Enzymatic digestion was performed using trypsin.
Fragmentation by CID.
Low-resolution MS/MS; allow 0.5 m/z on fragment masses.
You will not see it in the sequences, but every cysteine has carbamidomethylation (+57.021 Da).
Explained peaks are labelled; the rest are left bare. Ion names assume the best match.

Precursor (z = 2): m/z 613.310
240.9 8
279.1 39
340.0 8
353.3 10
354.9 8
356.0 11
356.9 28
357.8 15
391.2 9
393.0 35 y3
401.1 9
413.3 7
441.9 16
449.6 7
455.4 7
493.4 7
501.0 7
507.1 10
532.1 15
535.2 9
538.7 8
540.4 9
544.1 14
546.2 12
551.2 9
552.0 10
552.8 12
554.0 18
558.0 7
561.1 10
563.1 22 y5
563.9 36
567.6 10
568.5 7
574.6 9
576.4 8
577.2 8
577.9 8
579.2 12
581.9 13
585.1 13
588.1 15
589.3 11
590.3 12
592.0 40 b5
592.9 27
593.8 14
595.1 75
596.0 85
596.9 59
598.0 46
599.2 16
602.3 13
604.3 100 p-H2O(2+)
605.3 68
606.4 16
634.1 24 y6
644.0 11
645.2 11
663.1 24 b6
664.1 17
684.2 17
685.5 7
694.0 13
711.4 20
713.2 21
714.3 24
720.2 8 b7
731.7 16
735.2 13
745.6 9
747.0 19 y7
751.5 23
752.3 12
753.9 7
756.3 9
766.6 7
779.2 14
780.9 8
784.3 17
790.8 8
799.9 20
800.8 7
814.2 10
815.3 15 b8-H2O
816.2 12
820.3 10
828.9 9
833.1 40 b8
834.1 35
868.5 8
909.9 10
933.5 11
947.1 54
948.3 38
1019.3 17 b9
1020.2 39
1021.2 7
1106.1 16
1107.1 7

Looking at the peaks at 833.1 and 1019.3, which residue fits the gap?
Delta = 186.2; match: tryptophan (W) (residue mass 186.1).

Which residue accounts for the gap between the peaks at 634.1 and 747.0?
The match is leucine or isoleucine (L/I): gap 112.9, residue mass 113.1.

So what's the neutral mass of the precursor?
The m/z less the proton mass (1.00728), all multiplied by 2, is 1224.605 Da.

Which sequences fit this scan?
YLDSLAGLWST
Posterior probability: 0.99